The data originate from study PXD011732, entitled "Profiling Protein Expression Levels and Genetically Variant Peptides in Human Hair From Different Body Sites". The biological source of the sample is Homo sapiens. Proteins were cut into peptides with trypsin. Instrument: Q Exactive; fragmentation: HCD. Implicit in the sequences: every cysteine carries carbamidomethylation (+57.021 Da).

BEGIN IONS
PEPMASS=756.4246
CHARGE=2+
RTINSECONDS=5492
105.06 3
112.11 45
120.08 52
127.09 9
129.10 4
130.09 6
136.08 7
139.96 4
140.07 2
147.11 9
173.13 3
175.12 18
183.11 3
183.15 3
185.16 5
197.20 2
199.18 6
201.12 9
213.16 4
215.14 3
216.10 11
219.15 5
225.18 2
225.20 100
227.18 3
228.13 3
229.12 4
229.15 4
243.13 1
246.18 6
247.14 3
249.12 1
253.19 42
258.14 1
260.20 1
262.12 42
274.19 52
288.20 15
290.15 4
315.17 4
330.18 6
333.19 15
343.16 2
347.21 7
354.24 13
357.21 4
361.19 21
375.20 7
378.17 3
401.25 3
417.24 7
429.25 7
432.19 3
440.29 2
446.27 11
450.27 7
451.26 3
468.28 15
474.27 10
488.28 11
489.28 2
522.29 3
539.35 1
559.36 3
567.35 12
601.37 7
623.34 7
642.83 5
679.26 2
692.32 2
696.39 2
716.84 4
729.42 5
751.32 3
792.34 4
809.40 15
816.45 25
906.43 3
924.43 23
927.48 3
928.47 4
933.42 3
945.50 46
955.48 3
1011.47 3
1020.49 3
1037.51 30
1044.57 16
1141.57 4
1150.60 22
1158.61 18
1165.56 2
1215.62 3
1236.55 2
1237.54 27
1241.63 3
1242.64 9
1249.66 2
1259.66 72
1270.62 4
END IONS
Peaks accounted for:
- a1, 112.11
- y1, 175.12
- internal VE-28, 201.12
- internal IT, 215.14
- internal TN, 216.10
- a2, 225.20
- internal VE, 229.12
- internal EI, 243.13
- b2, 253.19
- y2, 288.20
- internal TNV, 315.17
- internal NVE, 343.16
- b3, 354.24
- y3, 417.24
- a4, 440.29
- b4-18, 450.27
- b4, 468.28
- y4, 488.28
- a5, 539.35
- b5, 567.35
- y5, 601.37
- b6, 696.39
- y6, 729.42
- y7, 816.45
- y8-18, 927.48
- y8-17, 928.47
- y8, 945.50
- y9, 1044.57
- y10-17, 1141.57
- y10, 1158.61
- y11-17, 1242.64
- y11, 1259.66
First choice: [+26.0157]-LITNVESQLAEIR
Confidence: 0.85
Calculated monoisotopic mass: 1510.8355 Da
Precursor mass error: -0.6 ppm
Explained intensity: 50%
Bonds covered: 11 of 12
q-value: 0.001
Neutral mass: 1510.835 Da
Order not shown by the fragments: L1-I2